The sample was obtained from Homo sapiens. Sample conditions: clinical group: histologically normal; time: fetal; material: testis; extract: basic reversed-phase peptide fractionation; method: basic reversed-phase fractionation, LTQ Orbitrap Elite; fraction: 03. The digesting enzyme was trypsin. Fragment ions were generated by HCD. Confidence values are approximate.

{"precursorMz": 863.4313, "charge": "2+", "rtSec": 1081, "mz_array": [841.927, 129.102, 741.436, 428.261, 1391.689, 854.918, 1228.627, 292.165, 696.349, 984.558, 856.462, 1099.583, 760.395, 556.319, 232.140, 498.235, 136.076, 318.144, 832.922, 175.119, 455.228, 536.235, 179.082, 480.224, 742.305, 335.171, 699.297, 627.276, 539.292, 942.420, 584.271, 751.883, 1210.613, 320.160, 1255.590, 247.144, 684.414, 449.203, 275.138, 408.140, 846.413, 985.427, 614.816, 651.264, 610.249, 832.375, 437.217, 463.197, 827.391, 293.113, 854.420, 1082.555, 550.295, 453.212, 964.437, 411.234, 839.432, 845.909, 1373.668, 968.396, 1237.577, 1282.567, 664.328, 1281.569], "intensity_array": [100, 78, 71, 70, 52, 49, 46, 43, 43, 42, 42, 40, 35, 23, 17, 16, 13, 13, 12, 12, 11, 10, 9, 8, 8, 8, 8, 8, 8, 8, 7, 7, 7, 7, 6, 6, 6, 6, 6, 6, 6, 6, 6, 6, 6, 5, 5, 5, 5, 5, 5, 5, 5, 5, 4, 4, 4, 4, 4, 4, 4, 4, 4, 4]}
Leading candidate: [+43.0058]-YKYEDKDGKQPVGR
Match probability: 0.99
Other contenders: -
PTMs: carbamylation on the N-terminus
Chemical formula: C75H116N22O25
Precursor mass error: -0.1 ppm
Bonds covered: 12 of 13
Precursor neutral mass: 1724.848 Da
Residues whose order the peaks leave open: P11-V12
Peaks accounted for: y7+ 741.436, y4+ 428.261, y12+ 1391.689, parent-NH3++ 854.918, y11+ 1228.627, internal KY 292.165, y12++ 696.349, y9+ 984.558, y8+ 856.462, y10+ 1099.583, y13++ 760.395, y5+ 556.319, y2+ 232.140, b3+ 498.235, immonium Y 136.076, b2-NH3+ 318.144, y1+ 175.119, internal KYED 536.235, a1+ 179.082, b3-H2O+ 480.224, b5+ 742.305, b2+ 335.171, b4+ 627.276, y5-NH3+ 539.292, y13-NH3++ 751.883, y11-H2O+ 1210.613, y6+ 684.414, internal YED 408.140, b7+ 985.427, y11++ 614.816, b4-NH3+ 610.249, internal YE 293.113, parent-H2O++ 854.420, y10-NH3+ 1082.555, y10++ 550.295, y4-NH3+ 411.234, y8-NH3+ 839.432, y12-H2O+ 1373.668, b7-NH3+ 968.396, b10-NH3+ isotope 1282.567, b10-NH3+ 1281.569